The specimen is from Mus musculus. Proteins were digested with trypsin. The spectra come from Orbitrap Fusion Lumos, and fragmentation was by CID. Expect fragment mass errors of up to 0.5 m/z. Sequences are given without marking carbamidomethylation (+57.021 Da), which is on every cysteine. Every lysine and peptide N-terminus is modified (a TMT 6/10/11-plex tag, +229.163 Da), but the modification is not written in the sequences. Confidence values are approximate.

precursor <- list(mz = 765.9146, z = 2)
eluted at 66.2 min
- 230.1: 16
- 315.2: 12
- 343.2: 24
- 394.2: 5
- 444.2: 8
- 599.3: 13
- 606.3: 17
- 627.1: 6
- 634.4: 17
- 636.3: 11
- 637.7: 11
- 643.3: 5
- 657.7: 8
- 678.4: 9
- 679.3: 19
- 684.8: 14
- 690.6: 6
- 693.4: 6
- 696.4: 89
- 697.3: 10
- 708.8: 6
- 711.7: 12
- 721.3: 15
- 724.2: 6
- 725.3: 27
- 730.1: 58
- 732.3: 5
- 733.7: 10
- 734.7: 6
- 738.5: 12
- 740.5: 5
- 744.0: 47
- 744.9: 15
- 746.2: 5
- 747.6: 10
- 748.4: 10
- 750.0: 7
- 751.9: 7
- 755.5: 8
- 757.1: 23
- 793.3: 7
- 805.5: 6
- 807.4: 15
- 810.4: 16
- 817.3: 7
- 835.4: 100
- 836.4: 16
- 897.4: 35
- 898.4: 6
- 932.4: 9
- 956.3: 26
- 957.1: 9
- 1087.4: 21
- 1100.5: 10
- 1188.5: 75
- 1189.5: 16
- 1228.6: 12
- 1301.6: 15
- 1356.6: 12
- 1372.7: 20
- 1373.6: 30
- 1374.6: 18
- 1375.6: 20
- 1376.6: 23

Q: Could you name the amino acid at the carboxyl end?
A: Residue: arginine (R).

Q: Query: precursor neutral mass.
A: 1529.815 Da, found by subtracting 1.00728 from the m/z and multiplying the difference by 2.

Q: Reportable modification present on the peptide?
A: Yes, modified as follows: oxidation to kynurenine on W3.

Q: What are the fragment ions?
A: 315.2 is a1; 343.2 is b1; 444.2 is b2; 599.3 is y6; 606.3 is a3; 634.4 is b3; 679.3 is y7-NH3; 693.4 is a4; 696.4 is y7; 697.3 is y7 M+1; 721.3 is b4; 757.1 is prec-H2O^2; 793.3 is y8-NH3; 807.4 is a5; 810.4 is y8; 817.3 is b5-H2O; 835.4 is b5; 836.4 is b5 M+1; 897.4 is y9; 898.4 is y9 M+1; 932.4 is b6; 1087.4 is y10; 1100.5 is b8; 1188.5 is y11; 1189.5 is y11 M+1; 1228.6 is b9; 1356.6 is b11

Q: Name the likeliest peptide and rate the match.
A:
1. ITW[Trp->Kynurenin]SNPPAQGAR (90%)

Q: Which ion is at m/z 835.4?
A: m/z 835.4 represents b5, namely the first 5 residues (ITWSN), charge 1+.

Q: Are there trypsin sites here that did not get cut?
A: No missed sites.

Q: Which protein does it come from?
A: Aspartate aminotransferase, cytoplasmic (Got1, P05201), residues 294 to 305.

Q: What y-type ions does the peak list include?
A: y6, y7, y8, y9, y10 and y11.